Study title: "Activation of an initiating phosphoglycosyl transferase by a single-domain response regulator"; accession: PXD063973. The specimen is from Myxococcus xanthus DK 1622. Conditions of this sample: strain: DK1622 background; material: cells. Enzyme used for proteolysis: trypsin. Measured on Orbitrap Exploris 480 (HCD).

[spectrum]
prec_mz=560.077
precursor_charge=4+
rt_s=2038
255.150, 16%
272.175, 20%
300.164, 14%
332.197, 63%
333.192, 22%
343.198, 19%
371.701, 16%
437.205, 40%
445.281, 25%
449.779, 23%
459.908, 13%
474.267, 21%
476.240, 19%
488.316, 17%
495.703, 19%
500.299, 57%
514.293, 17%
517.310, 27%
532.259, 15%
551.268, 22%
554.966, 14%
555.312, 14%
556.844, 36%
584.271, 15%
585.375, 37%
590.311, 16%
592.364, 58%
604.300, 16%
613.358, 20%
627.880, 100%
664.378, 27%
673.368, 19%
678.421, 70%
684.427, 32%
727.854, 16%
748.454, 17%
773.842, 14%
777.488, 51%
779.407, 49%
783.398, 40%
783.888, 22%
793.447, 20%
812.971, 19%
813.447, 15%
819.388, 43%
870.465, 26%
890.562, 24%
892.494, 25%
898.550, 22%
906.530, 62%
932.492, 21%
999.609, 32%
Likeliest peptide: ILESAVEQLAAITGQKPIVTR
Confidence: 0.99
PTMs: none; Monoisotopic mass: 2236.2791 Da; Intensity explained: 36%; Backbone bonds with an ion: 11 of 20; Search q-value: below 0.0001; Species: Myxococcus xanthus; Precursor neutral mass: 2236.279 Da; Order not shown by the fragments: I1-A5, G14-K16, I18-R21
Ion assignments: 627.880 = y12++, 592.364 = y11++, 500.299 = y9++, 585.375 = y5, 556.844 = y10++, 684.427 = y13++, 999.609 = y9, 870.465 = b8, 449.779 = y8++, 898.550 = y8, 613.358 = b6, 812.971 = y15++, 343.198 = internal-AITG, 748.454 = y14++, 488.316 = y4, 514.293 = b5